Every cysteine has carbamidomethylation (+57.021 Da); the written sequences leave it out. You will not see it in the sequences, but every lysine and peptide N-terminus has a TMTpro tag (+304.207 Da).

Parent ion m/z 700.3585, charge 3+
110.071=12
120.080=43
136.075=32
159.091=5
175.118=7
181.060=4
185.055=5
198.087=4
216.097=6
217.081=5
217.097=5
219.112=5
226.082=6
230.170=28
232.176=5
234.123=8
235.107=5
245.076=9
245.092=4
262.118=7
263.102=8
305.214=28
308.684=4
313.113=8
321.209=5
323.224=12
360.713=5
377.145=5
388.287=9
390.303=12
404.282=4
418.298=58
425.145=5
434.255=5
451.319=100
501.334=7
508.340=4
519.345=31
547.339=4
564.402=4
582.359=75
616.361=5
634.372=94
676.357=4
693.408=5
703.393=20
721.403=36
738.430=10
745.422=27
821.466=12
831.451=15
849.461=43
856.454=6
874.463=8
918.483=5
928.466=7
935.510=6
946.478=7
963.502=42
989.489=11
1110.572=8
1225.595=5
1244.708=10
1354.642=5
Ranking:
1. LTDSQNFDEYMK	99%
Chemical formula: C80[13C]14H145N17[15N]4O30S | Calculated mass: 2098.0538 Da | Mass error: -0.1 ppm | Explained intensity: 81% | Stretches of unproven order: none
Fragment assignments: imm. F (120.080); imm. Y (136.075); int SQ-H2O (198.087); int SQ (216.097); int TD (217.081); int NF-CO (234.123); int FD-CO (235.107); int DE (245.076); int NF (262.118); int FD (263.102); whole tag (305.214); int NFD (377.145); a1 (390.303); b1 (418.298); y1 (451.319); b2-H2O (501.334); b2 (519.345); y2 (582.359); b3-H2O (616.361); b3 (634.372); a4 (693.408); b4-H2O (703.393); b4 (721.403); y3 (745.422); a5 (821.466); b5-H2O (831.451); b5 (849.461); y4-H2O (856.454); y4 (874.463); a6 (935.510); b6-NH3 (946.478); b6 (963.502); y5 (989.489); b7 (1110.572); b8 (1225.595); b9 (1354.642)

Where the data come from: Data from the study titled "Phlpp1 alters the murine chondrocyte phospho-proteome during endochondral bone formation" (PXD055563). Sample organism: Mus musculus. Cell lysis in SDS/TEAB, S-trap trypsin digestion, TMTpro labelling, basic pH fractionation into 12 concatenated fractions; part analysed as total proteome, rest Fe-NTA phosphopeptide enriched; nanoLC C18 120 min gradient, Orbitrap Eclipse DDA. Conditions of this sample: material: chondrocytes; extract: total protein (unenriched); fraction: 12. Digestion protease: trypsin.